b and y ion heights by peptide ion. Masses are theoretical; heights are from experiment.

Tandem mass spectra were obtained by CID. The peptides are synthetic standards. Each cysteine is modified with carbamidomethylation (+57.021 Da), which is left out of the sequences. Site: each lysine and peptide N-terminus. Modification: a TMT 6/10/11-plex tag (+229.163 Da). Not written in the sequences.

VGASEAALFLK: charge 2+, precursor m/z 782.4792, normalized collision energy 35
  m/z 329.239, intensità 32 "b1"
  m/z 376.276, intensità 69 "y1"
  m/z 386.260, intensità 20 "b2"
  m/z 457.297, intensità 37 "b3"
  m/z 489.360, intensità 63 "y2"
  m/z 544.329, intensità 23 "b4"
  m/z 618.363, intensità 3 "y10^2"
  m/z 636.428, intensità 98 "y3"
  m/z 673.372, intensità 73 "b5"
  m/z 744.409, intensità 60 "b6"
  m/z 749.512, intensità 64 "y4"
  m/z 815.446, intensità 83 "b7"
  m/z 820.549, intensità 48 "y5"
  m/z 891.586, intensità 73 "y6"
  m/z 928.530, intensità 100 "b8"
  m/z 1020.629, intensità 27 "y7"
  m/z 1075.599, intensità 68 "b9"
  m/z 1107.661, intensità 46 "y8"
  m/z 1178.698, intensità 19 "y9"
  m/z 1188.683, intensità 54 "b10"
  m/z 1235.720, intensità 89 "y10"

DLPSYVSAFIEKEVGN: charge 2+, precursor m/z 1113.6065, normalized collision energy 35
  m/z 345.197, intensità 25 "b1"
  m/z 458.281, intensità 33 "b2"
  m/z 555.334, intensità 3 "b3"
  m/z 642.366, intensità 8 "b4"
  m/z 775.451, intensità 11 "y5"
  m/z 805.429, intensità 23 "b5"
  m/z 904.494, intensità 61 "y6"
  m/z 969.535, intensità 100 "b13^2"
  m/z 991.530, intensità 13 "b7"
  m/z 1017.578, intensità 9 "y7"
  m/z 1019.069, intensità 46 "b14^2"
  m/z 1047.580, intensità 45 "b15^2"
  m/z 1062.567, intensità 13 "b8"
  m/z 1164.646, intensità 13 "y8"
  m/z 1209.635, intensità 17 "b9"
  m/z 1235.683, intensità 8 "y9"
  m/z 1322.715, intensità 38 "y10"
  m/z 1421.784, intensità 12 "y11"
  m/z 1451.762, intensità 15 "b11"
  m/z 1584.847, intensità 4 "y12"
  m/z 1671.879, intensità 2 "y13"
  m/z 1768.932, intensità 29 "y14"
  m/z 1882.016, intensità 8 "y15"

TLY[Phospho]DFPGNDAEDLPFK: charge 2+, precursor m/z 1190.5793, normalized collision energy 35
  m/z 376.276, intensità 20 "y1"
  m/z 444.302, intensità 6 "b2"
  m/z 523.344, intensità 8 "y2"
  m/z 620.397, intensità 76 "y3"
  m/z 639.332, intensità 4 "y9^2"
  m/z 667.843, intensità 4 "y10^2"
  m/z 687.332, intensità 9 "b3"
  m/z 716.370, intensità 5 "y11^2"
  m/z 733.481, intensità 100 "y4"
  m/z 789.904, intensità 9 "y12^2"
  m/z 802.359, intensità 78 "b4"
  m/z 847.417, intensità 7 "y13^2"
  m/z 848.508, intensità 24 "y5"
  m/z 949.427, intensità 40 "b5"
  m/z 968.932, intensità 11 "y14^2"
  m/z 977.551, intensità 17 "y6"
  m/z 1025.474, intensità 17 "y15^2"
  m/z 1046.480, intensità 22 "b6"
  m/z 1048.588, intensità 61 "y7"
  m/z 1103.501, intensità 18 "b7"
  m/z 1163.615, intensità 41 "y8"
  m/z 1217.544, intensità 9 "b8"
  m/z 1277.657, intensità 10 "y9"
  m/z 1332.571, intensità 37 "b9"
  m/z 1334.679, intensità 22 "y10"
  m/z 1403.608, intensità 7 "b10"
  m/z 1431.732, intensità 49 "y11"
  m/z 1532.651, intensità 15 "b11"
  m/z 1578.800, intensità 67 "y12"
  m/z 1647.678, intensità 44 "b12"
  m/z 1693.827, intensità 7 "y13"
  m/z 1760.762, intensità 31 "b13"
  m/z 1857.815, intensità 2 "b14"
  m/z 1936.857, intensità 3 "y14"

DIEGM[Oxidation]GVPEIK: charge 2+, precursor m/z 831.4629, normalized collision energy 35
  m/z 345.197, intensità 14 "b1"
  m/z 376.276, intensità 17 "y1"
  m/z 458.281, intensità 7 "b2"
  m/z 489.360, intensità 20 "y2"
  m/z 587.324, intensità 23 "b3"
  m/z 618.402, intensità 3 "y3"
  m/z 644.345, intensità 10 "b4"
  m/z 715.455, intensità 100 "y4"
  m/z 791.381, intensità 15 "b5"
  m/z 814.524, intensità 7 "y5"
  m/z 848.402, intensità 7 "b6"
  m/z 871.545, intensità 15 "y6"
  m/z 947.471, intensità 51 "b7"
  m/z 1018.580, intensità 2 "y7"
  m/z 1075.602, intensità 14 "y8"
  m/z 1173.566, intensità 9 "b9"
  m/z 1204.645, intensità 6 "y9"
  m/z 1286.650, intensità 9 "b10"
  m/z 1317.729, intensità 6 "y10"

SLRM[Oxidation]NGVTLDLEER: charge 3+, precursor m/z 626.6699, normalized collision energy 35
  m/z 304.162, intensità 57 "y2"
  m/z 546.288, intensità 71 "y4"
  m/z 609.347, intensità 14 "b9^2"
  m/z 666.861, intensità 100 "b10^2"
  m/z 774.399, intensità 14 "y6"
  m/z 787.924, intensità 100 "b12^2"
  m/z 852.445, intensità 43 "b13^2"
  m/z 875.447, intensità 14 "y7"

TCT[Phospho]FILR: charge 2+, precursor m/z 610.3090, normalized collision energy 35
  m/z 175.119, intensità 5 "y1"
  m/z 288.203, intensità 23 "y2"
  m/z 331.218, intensità 4 "b1"
  m/z 401.287, intensità 11 "y3"
  m/z 491.249, intensità 4 "b2"
  m/z 548.355, intensità 100 "y4"
  m/z 672.263, intensità 4 "b3"
  m/z 729.370, intensità 2 "y5"
  m/z 819.331, intensità 3 "b4"
  m/z 889.400, intensità 1 "y6"
  m/z 932.415, intensità 28 "b5"
  m/z 1045.499, intensità 16 "b6"

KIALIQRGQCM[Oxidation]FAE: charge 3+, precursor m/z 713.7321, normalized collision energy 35
  m/z 294.218, intensità 4 "b1^2"
  m/z 350.760, intensità 4 "b2^2"
  m/z 386.278, intensità 12 "b3^2"
  m/z 442.820, intensità 12 "b4^2"
  m/z 499.362, intensità 8 "b5^2"
  m/z 563.392, intensità 8 "b6^2"
  m/z 641.442, intensità 100 "b7^2"
  m/z 669.953, intensità 8 "b8^2"
  m/z 673.232, intensità 4 "y5"
  m/z 733.982, intensità 17 "b9^2"
  m/z 813.998, intensità 12 "b10^2"
  m/z 887.515, intensità 25 "b11^2"
  m/z 961.049, intensità 25 "b12^2"
  m/z 996.568, intensità 21 "b13^2"
  m/z 997.717, intensità 4 "b5"

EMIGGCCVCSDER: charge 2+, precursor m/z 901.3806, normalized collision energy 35
  m/z 304.162, intensità 50 "y2"
  m/z 359.213, intensità 24 "b1"
  m/z 463.179, intensità 3 "y7^2"
  m/z 490.253, intensità 33 "b2"
  m/z 506.221, intensità 3 "y4"
  m/z 543.194, intensità 2 "y8^2"
  m/z 571.705, intensità 1 "y9^2"
  m/z 603.337, intensità 22 "b3"
  m/z 660.359, intensità 13 "b4"
  m/z 666.251, intensità 8 "y5"
  m/z 717.380, intensità 6 "b5"
  m/z 722.278, intensità 4 "y12^2"
  m/z 765.320, intensità 3 "y6"
  m/z 877.411, intensità 15 "b6"
  m/z 925.350, intensità 7 "y7"
  m/z 1037.442, intensità 10 "b7"
  m/z 1085.381, intensità 4 "y8"
  m/z 1136.510, intensità 16 "b8"
  m/z 1142.402, intensità 13 "y9"
  m/z 1199.424, intensità 51 "y10"
  m/z 1296.541, intensità 12 "b9"
  m/z 1312.508, intensità 20 "y11"
  m/z 1383.573, intensità 3 "b10"
  m/z 1443.548, intensità 24 "y12"
  m/z 1498.600, intensità 100 "b11"
  m/z 1627.642, intensità 14 "b12"